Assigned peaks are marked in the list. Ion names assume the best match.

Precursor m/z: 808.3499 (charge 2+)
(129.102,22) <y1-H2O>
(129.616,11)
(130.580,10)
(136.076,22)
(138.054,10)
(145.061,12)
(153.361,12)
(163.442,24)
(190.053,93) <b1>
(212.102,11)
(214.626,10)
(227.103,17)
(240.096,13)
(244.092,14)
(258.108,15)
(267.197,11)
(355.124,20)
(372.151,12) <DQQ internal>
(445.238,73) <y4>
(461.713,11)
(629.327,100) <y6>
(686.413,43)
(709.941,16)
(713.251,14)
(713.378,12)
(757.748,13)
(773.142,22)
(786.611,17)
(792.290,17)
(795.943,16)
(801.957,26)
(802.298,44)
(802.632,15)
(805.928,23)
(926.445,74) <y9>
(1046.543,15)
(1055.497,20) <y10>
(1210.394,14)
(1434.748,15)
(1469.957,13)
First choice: [Acetyl]-M[Oxidation]DQQEPAEPSPNSK
Confidence: 90%
Precursor mass error: +1.3 ppm | Backbone bonds with an ion: 5 of 13 | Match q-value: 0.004 | From protein: ADP-sugar pyrophosphatase (NUDT5, A0A480XE17) | Location: 1-14 | Organism: Sus scrofa | Observed mass: 1614.685 Da

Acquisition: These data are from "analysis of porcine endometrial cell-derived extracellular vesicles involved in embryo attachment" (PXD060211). Sample species: Sus scrofa domesticus. Sample conditions: strain: primary endometrial cells; material: extracellular vesicles from cell culture medium; medium: DMEM without fetal bovine serum. Protease used: trypsin. Spectrometer: Q Exactive.